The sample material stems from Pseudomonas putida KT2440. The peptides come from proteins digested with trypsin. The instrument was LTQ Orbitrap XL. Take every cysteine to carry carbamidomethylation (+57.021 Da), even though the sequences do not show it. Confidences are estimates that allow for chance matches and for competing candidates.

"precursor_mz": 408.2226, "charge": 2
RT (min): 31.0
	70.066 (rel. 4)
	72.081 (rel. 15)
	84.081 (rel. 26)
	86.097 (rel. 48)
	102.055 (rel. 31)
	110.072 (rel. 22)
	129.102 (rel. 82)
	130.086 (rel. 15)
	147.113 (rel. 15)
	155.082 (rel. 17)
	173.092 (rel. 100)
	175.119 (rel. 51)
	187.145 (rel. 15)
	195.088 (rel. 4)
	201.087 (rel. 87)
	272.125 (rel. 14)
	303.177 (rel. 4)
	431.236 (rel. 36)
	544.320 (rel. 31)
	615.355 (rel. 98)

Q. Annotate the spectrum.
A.
175.119: y1 +R
303.177: y2 +Q
431.236: y3 +Q
544.320: y4 +L
615.355: y5 +A
201.087: b2 +AE
272.125: b3 +A
173.092: a2
86.097: imm. L/I
102.055: imm. E

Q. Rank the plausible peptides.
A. AEALQQR, 99%

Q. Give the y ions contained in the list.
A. y1, y2, y3, y4 and y5.